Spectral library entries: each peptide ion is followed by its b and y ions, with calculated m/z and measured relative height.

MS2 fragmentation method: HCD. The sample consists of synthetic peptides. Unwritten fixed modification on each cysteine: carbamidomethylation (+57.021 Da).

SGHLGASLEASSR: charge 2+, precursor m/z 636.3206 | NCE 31
175.119; 3.0 (y1)
262.151; 1.0 (y2)
282.120; 86.0 (b3)
349.183; 2.0 (y3)
395.204; 22.0 (b4)
420.220; 9.0 (y4)
452.225; 8.0 (b5)
523.262; 8.0 (b6)
549.263; 5.0 (y5)
564.294; 31.0 (y11++)
592.805; 3.0 (y12++)
610.294; 3.0 (b7)
662.347; 6.0 (y6)
749.379; 18.0 (y7)
820.416; 13.0 (y8)
852.421; 2.0 (b9)
877.437; 100.0 (y9)
990.521; 44.0 (y10)

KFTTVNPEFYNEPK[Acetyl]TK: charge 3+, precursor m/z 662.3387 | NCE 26
147.113; 6.0 (y1)
248.160; 9.0 (y2)
258.163; 3.0 (y4++)
276.171; 3.0 (b2)
346.192; 7.0 (b6++)
377.218; 4.0 (b3)
379.706; 3.0 (y6++)
394.719; 11.0 (b7++)
418.266; 4.0 (y3)
459.240; 13.0 (b8++)
461.237; 12.0 (y7++)
478.266; 6.0 (b4)
515.319; 100.0 (y4)
532.774; 6.0 (b9++)
534.772; 8.0 (y8++)
577.334; 25.0 (b5)
614.306; 2.0 (b10++)
644.361; 27.0 (y5)
647.819; 32.0 (y10++)
671.327; 2.0 (b11++)
691.377; 93.0 (b6)
704.841; 4.0 (y11++)
735.849; 7.0 (b12++)
758.404; 77.0 (y6)
788.430; 1.0 (b7)
917.473; 60.0 (b8)
921.468; 65.0 (y7)
1064.541; 36.0 (b9)
1068.536; 67.0 (y8)
1197.579; 3.0 (y9)
1227.604; 6.0 (b10)
1294.631; 4.0 (y10)
1341.647; 1.0 (b11)

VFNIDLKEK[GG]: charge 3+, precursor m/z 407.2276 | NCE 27
247.144; 39.0 (b2)
261.156; 11.0 (y1)
316.192; 6.0 (y4++)
361.187; 21.0 (b3)
373.706; 1.0 (y5++)
390.198; 16.0 (y2)
430.248; 16.0 (y6++)
474.271; 4.0 (b4)
487.269; 5.0 (y7++)
518.293; 32.0 (y3)
560.803; 3.0 (y8++)
589.298; 7.0 (b5)
631.377; 40.0 (y4)
702.382; 1.0 (b6)
746.404; 100.0 (y5)
859.488; 50.0 (y6)
973.531; 6.0 (y7)

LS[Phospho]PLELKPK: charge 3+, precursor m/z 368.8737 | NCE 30
147.113; 33.0 (y1)
243.176; 8.0 (y4++)
244.166; 100.0 (y2)
281.090; 16.0 (b2)
372.261; 32.0 (y3)
412.766; 36.0 (y7++)
485.345; 32.0 (y4)
491.227; 4.0 (b4)
614.387; 81.0 (y5)
727.471; 59.0 (y6)

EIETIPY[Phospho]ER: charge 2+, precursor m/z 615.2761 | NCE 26
175.119; 6.0 (y1)
243.134; 7.0 (b2)
322.626; 7.0 (y4++)
372.177; 3.0 (b3)
473.224; 7.0 (b4)
644.244; 100.0 (y4)
757.328; 11.0 (y5)
858.376; 13.0 (y6)
987.418; 11.0 (y7)

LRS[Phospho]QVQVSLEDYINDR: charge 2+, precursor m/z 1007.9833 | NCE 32
175.119; 57.0 (y1)
270.192; 24.0 (b2)
404.189; 7.0 (y3)
437.191; 11.0 (b3)
517.273; 5.0 (y4)
664.318; 24.0 (b5)
680.336; 100.0 (y5)
792.376; 20.0 (b6)
795.363; 21.0 (y6)
891.445; 21.0 (b7)
924.406; 8.0 (y7)
1037.490; 13.0 (y8)
1124.522; 42.0 (y9)
1220.604; 6.0 (b10)
1223.590; 26.0 (y10)
1335.630; 30.0 (b11)
1351.649; 16.0 (y11)
1450.717; 14.0 (y12)
1578.776; 9.0 (y13)

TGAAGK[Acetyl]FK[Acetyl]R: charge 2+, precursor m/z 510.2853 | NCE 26
159.076; 37.0 (b2)
175.119; 9.0 (y1)
230.114; 64.0 (b3)
301.151; 18.0 (b4)
331.703; 4.0 (y4++)
345.224; 13.0 (y2)
358.172; 3.0 (b5)
360.214; 10.0 (y5++)
395.732; 30.0 (y6++)
431.251; 24.0 (y7++)
459.761; 10.0 (y8++)
492.293; 58.0 (y3)
528.278; 7.0 (b6)
662.398; 20.0 (y4)
675.346; 1.0 (b7)
719.420; 100.0 (y5)
790.457; 59.0 (y6)
845.452; 2.0 (b8)
861.494; 13.0 (y7)
918.516; 6.0 (y8)

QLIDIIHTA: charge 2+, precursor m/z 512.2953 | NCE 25
191.103; 11.0 (y2)
242.150; 27.0 (b2)
328.162; 30.0 (y3)
355.234; 9.0 (b3)
391.724; 25.0 (y7++)
417.248; 4.0 (b7++)
441.246; 34.0 (y4)
448.266; 1.0 (y8++)
467.771; 5.0 (b8++)
470.261; 2.0 (b4)
554.330; 33.0 (y5)
583.345; 3.0 (b5)
669.357; 100.0 (y6)
696.429; 2.0 (b6)
782.441; 67.0 (y7)
833.488; 2.0 (b7)
895.525; 6.0 (y8)

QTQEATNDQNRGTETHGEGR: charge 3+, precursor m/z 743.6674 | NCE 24
230.114; 41.0 (b2)
232.140; 15.0 (y2)
328.659; 8.0 (y6++)
358.172; 9.0 (b3)
418.204; 9.0 (y4)
487.215; 11.0 (b4)
555.263; 3.0 (y5)
558.252; 7.0 (b5)
607.287; 3.0 (y11++)
656.311; 4.0 (y6)
671.316; 22.0 (y12++)
728.830; 21.0 (y13++)
785.354; 3.0 (y7)
785.851; 34.0 (y14++)
836.375; 75.0 (y15++)
871.894; 80.0 (y16++)
936.415; 76.0 (y17++)
999.431; 11.0 (b18++)
1000.444; 100.0 (y18++)
1050.968; 18.0 (y19++)

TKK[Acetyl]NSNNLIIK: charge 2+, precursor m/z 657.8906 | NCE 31
147.113; 44.0 (y1)
230.150; 43.0 (b2)
260.197; 63.0 (y2)
373.281; 17.0 (y3)
400.255; 37.0 (b3)
415.212; 18.0 (b7++)
471.754; 31.0 (b8++)
486.365; 5.0 (y4)
514.298; 14.0 (b4)
528.296; 7.0 (b9++)
600.408; 4.0 (y5)
601.330; 4.0 (b5)
607.367; 31.0 (y10++)
714.451; 9.0 (y6)
715.373; 4.0 (b6)
801.483; 24.0 (y7)
829.416; 18.0 (b7)
915.526; 67.0 (y8)
942.500; 32.0 (b8)
1055.584; 33.0 (b9)
1085.631; 100.0 (y9)
1168.668; 10.0 (b10)

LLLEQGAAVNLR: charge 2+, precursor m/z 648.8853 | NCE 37
175.119; 18.0 (y1)
227.175; 94.0 (b2)
288.203; 7.0 (y2)
340.259; 9.0 (b3)
402.246; 19.0 (y3)
469.302; 3.0 (b4)
501.314; 21.0 (y4)
572.352; 28.0 (y5)
643.389; 20.0 (y6)
700.410; 100.0 (y7)
828.469; 76.0 (y8)
957.511; 73.0 (y9)
1070.595; 49.0 (y10)
1183.679; 4.0 (y11)

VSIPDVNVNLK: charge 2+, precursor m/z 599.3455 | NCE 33
147.113; 4.0 (y1)
187.108; 18.0 (b2)
260.197; 3.0 (y2)
374.240; 15.0 (y3)
449.753; 69.0 (y8++)
473.308; 8.0 (y4)
506.295; 3.0 (y9++)
587.351; 14.0 (y5)
686.420; 24.0 (y6)
801.446; 24.0 (y7)
898.499; 100.0 (y8)
1011.583; 4.0 (y9)
1098.615; 4.0 (y10)